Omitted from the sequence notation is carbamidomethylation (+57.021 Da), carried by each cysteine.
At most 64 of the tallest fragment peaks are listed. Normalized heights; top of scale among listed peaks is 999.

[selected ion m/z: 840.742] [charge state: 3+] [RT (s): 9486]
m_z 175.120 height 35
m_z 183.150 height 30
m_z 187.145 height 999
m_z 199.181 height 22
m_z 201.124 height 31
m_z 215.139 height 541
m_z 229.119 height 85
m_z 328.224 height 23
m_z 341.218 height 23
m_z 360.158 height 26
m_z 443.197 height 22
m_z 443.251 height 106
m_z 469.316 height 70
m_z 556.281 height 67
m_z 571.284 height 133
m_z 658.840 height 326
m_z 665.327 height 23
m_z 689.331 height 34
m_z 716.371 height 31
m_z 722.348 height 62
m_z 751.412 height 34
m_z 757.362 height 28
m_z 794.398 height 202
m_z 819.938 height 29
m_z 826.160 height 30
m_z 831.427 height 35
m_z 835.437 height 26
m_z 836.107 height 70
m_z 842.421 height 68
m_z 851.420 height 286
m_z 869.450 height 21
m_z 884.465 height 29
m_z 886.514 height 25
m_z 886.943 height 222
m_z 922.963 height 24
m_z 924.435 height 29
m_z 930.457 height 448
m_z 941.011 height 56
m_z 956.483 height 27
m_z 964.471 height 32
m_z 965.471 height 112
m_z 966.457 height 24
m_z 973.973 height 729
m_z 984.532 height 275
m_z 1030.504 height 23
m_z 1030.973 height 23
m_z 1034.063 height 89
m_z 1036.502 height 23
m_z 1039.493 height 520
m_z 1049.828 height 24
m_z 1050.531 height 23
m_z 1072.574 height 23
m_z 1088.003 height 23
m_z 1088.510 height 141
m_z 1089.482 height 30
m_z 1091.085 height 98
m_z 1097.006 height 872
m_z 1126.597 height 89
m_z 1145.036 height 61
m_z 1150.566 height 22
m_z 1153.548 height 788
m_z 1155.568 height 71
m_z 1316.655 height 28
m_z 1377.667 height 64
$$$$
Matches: {"TIIDMSSANGVDYVIMGMPHRGR": "almost certain, 99%"}
Modifications: none; Calculated mass: 2519.2083 Da; Share of listed intensity explained: 75%; Protein match: 2-oxoglutarate dehydrogenase complex component E1 (Ogdh, Q60597); Order not shown by the fragments: T1-I2, G10-D12, Y13-G22
What each peak is: y1 at 175.120 | a2 at 187.145 | ID-28 internal at 201.124 | b2 at 215.139 | ID internal at 229.119 | b3 at 328.224 | IDM internal at 360.158 | b4 at 443.251 | b5-18 at 556.281 | y11^2 at 658.840 | y14^2 at 794.398 | y15-18^2 at 842.421 | y15^2 at 851.420 | y16^2 at 886.943 | y8-17 at 924.435 | y17^2 at 930.457 | y18^2 at 973.973 | y19-17^2 at 1030.973 | y19^2 at 1039.493 | y20-18^2 at 1088.003 | y20^2 at 1097.006 | y21^2 at 1153.548

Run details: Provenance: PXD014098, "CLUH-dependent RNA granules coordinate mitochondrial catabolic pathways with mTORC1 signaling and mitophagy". Sample organism: Mus musculus. Proteins extracted in 4% SDS, acetone precipitated, reduced/alkylated, LysC/trypsin digested, SDB-RPS StageTip desalted; Easy nLC 1000 with 50 cm C18 column, 240 min gradient, Q Exactive Plus DDA top10 HCD; MaxQuant LFQ. The proteins underwent trypsin digestion. Fragmentation type: HCD.